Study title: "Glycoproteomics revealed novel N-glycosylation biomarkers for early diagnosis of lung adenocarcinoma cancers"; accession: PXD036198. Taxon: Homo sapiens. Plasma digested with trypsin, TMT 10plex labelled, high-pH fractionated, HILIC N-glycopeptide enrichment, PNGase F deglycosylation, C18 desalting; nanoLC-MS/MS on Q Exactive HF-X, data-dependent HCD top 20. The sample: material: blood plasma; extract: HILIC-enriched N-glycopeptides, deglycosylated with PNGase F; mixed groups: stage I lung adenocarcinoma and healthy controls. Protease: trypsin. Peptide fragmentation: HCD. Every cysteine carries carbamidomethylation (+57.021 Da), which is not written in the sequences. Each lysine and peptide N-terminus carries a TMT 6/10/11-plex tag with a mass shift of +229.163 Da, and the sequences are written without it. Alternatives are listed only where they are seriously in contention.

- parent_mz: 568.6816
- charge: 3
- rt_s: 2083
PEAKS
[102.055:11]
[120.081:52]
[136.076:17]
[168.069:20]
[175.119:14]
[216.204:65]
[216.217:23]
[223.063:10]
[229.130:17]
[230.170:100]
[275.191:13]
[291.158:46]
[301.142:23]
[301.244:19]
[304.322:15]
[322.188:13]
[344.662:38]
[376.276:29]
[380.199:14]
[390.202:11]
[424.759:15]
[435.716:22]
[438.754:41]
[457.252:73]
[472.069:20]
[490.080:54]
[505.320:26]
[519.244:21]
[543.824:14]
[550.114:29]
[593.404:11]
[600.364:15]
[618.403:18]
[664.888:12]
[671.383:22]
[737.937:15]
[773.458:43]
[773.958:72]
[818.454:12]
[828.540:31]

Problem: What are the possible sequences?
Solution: CEKPLLEK
Posterior probability: 99%
Other candidates: nothing close

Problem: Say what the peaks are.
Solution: 102.06 E immonium, 230.17 cleaved tag, 376.28 y1, 390.20 b1, 438.75 b3^2, 505.32 y2, 519.24 b2, 543.82 b5^2, 593.40 y6^2, 600.36 b6^2, 618.40 y3, 664.89 b7^2, 828.54 y5

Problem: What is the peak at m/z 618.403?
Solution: m/z 618.403 = y3; the last 3 residues (LEK), charge 1+.

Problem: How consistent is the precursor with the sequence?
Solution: Computed m/z 568.6826, giving -1.8 ppm error.

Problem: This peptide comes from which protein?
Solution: Albumin (ALB, P02768), residues 303 to 310.